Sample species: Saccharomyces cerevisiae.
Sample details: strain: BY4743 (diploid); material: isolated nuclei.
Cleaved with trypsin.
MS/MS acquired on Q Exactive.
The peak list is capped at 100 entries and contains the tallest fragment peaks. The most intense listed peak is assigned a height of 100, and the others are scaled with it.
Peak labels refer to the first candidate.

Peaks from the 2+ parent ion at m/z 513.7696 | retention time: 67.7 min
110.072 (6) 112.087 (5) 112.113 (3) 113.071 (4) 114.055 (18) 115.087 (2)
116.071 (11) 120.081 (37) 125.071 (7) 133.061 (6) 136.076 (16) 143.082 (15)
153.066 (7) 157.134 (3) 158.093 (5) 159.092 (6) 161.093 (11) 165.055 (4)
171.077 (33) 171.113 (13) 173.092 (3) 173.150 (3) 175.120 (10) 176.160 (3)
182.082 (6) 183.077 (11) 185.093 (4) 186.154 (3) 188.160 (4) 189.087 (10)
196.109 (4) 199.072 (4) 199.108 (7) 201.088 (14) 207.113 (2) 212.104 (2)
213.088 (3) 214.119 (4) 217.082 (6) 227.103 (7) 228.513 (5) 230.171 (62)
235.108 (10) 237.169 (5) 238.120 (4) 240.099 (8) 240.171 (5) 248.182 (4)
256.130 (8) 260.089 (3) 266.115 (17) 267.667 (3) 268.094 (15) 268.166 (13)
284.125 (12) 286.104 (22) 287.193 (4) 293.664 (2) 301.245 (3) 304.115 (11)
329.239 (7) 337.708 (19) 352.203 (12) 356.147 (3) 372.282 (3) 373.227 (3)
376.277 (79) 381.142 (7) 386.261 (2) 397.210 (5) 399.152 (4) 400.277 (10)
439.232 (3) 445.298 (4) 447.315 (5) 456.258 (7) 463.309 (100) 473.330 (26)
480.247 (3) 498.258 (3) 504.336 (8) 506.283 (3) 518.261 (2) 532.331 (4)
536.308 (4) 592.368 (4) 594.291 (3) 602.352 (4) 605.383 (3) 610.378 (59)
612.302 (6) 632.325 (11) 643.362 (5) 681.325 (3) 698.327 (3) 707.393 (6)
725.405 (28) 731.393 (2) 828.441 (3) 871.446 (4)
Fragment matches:
- 376.28: y(1) +K(tmt)
- 463.31: y(2) +S
- 610.38: y(3) +F
- 725.41: y(4) +D
- 114.06: b(1) +(ac)-A
- 201.09: b(2) +S
- 445.30: y(2)-H2O
- 592.37: y(3)-H2O
- 707.39: y(4)-H2O
- 183.08: b(2)-H2O
- 284.13: b(3)-H2O
- 399.15: b(4)-H2O
- 173.09: a(2)
- 286.10: STD-H2O internal
- 304.12: STD internal
- 120.08: immonium F
- 230.17: whole tag
Proposed peptides:
#1 (ac)-ASTDFSK(tmt) 0.99
PTMs: acetylation on the N-terminus and a TMT 6/10/11-plex tag on K7 | Monoisotopic mass: 1025.5232 Da | Error: +1.4 ppm | Bonds covered: 6 of 6 | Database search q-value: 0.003 | Protein: Elongation factor 1-beta (EFB1, P32471) | Taxon: Saccharomyces cerevisiae